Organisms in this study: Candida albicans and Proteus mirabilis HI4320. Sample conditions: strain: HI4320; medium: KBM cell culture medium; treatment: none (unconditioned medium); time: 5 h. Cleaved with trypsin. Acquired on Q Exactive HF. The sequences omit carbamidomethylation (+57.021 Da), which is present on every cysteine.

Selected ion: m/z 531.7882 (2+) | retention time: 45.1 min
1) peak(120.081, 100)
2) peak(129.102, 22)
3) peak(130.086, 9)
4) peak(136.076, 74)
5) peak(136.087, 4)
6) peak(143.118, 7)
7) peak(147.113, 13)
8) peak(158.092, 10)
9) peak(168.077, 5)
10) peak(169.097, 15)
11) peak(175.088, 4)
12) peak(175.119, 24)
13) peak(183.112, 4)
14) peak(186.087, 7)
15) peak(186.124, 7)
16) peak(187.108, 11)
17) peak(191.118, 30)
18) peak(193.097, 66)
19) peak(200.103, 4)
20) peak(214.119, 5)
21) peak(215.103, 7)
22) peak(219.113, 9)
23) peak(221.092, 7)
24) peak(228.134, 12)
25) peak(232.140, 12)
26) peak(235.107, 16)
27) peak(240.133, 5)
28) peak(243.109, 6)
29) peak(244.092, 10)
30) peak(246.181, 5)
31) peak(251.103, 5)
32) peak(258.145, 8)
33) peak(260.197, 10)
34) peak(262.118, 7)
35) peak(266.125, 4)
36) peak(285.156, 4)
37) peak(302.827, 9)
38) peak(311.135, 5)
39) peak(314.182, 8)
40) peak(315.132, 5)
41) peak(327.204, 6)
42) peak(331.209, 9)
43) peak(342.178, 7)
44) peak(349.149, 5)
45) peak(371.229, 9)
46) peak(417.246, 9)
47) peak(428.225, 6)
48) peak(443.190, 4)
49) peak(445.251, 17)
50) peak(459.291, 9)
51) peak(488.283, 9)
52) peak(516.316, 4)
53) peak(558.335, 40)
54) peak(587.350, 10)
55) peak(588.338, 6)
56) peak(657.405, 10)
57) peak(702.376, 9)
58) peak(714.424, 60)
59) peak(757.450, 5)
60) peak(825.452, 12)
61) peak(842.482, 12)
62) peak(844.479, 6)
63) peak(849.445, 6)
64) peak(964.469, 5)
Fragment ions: 136.076 is Imm-Y, 158.092 is y1-NH3, 175.119 is y1, 186.087 is internal QG, 186.124 is internal NV-CO, 193.097 is a2, 214.119 is internal NV, 221.092 is b2, 228.134 is internal LN, 232.140 is y2, 285.156 is internal QGV, 314.182 is y3-NH3, 327.204 is internal VLN, 331.209 is y3, 349.149 is b3, 428.225 is y4-NH3, 445.251 is y4, 558.335 is y5, 657.405 is y6, 714.424 is y7, 825.452 is y8-NH3, 842.482 is y8
Top hit: GYQGVLNVGR
Probability: 0.99
Modified residues: none
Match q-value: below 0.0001
Precursor neutral mass: 1061.562 Da
Order not fixed by the main ion series: G1-Y2
Probably mixed in: VDFNEAQLK (2+), giving 147.113 is y1, 215.103 is b2, 260.197 is y2, 459.291 is y4, 588.338 is y5, 702.376 is y6, 849.445 is y7, 964.469 is y8